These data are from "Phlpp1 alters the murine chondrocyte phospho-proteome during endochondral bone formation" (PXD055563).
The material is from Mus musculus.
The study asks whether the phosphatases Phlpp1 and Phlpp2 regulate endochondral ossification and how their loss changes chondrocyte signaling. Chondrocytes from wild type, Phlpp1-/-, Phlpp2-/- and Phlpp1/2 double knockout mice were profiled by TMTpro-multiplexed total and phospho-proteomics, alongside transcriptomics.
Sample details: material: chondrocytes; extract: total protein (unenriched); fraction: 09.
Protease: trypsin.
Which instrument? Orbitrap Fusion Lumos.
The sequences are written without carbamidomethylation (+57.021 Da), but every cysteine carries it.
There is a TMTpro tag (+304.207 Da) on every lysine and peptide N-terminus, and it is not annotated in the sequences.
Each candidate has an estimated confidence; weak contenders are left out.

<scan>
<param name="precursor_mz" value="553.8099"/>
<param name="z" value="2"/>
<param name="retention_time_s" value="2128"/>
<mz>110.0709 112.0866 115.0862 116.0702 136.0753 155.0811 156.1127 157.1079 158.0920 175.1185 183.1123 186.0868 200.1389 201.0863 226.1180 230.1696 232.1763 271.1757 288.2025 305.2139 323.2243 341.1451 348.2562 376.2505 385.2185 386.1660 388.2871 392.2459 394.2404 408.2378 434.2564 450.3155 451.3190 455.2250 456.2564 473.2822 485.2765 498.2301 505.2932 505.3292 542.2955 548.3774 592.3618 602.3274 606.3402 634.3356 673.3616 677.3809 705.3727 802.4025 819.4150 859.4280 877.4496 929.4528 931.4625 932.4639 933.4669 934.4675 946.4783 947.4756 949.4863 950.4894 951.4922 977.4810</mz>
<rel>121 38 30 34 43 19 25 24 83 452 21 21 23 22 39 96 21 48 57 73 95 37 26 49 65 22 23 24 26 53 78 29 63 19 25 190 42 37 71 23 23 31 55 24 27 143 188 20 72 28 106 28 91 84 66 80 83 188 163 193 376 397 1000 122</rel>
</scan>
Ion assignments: 175.1185 y1 +R, 288.2025 y2 +L, 473.2822 y4 +AN, 602.3274 y5 +E, 673.3616 y6 +A, 434.2564 b1 +E, 505.2932 b2 +A, 634.3356 b3 +E, 705.3727 b4 +A, 819.4150 b5 +N, 157.1079 y1-H2O, 158.0920 y1-NH3, 271.1757 y2-NH3, 385.2185 y3-NH3, 456.2564 y4-NH3, 606.3402 a3, 677.3809 a4, 386.1660 internal-AEAN, 112.0866 R-NH3 immonium, 305.2139 cleaved tag
Interpretation: EAEANLR - very high
Formula: C40[13C]7H80N12[15N]2O16; Error: +0.0 ppm; Matched intensity: 31%; Cleavages seen: 6 of 6; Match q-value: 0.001; Neutral mass: 1105.605 Da; Order not shown by the fragments: none